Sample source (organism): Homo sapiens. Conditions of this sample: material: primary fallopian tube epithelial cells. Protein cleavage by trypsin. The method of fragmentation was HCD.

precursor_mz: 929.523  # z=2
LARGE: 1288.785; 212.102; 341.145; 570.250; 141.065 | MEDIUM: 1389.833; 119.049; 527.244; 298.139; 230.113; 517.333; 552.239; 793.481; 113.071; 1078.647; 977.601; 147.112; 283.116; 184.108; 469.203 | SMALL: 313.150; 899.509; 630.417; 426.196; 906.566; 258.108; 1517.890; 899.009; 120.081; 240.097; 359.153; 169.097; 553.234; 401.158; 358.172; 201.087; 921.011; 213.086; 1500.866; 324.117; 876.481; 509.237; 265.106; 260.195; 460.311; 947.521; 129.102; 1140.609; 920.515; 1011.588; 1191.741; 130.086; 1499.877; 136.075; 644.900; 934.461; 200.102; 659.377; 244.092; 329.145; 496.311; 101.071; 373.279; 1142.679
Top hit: (carb)-PAEQTPLTALYLGSLIK
Posterior probability: 99%
Mods: carbamylation on the N-terminus; Formula: C85H140N20O26; Calculated monoisotopic mass: 1857.0248 Da; Intensity explained: 79%; Protein: Retinaldehyde dehydrogenase 3 (ALDH1A3, P47895); Position in protein: 205-221; Neutral mass: 1857.031 Da
Matched peaks:
y12: 1288.785
b2: 212.102
b3: 341.145
b5: 570.250
b1: 141.065
y13: 1389.833
int(QT): 230.113
y5: 517.333
b5-H2O: 552.239
y7: 793.481
a1: 113.071
y10: 1078.647
y9: 977.601
y1: 147.112
a2: 184.108
b4: 469.203
a3: 313.150
y6: 630.417
y8: 906.566
int(EQ): 258.108
y14: 1517.890
int(EQ-H2O): 240.097
int(EQT): 359.153
int(AE): 201.087
precursor-NH3²⁺: 921.011
y14-NH3: 1500.866
y2: 260.195
y4: 460.311
y1-H2O: 129.102
precursor-H2O²⁺: 920.515
y11: 1191.741
y1-NH3: 130.086
y14-H2O: 1499.877
immonium Y: 136.075
y12²⁺: 644.900
b9-H2O: 934.461
int(PLTALY): 659.377
int(AEQ): 329.145
int(PLTAL): 496.311
immonium Q: 101.071
y3: 373.279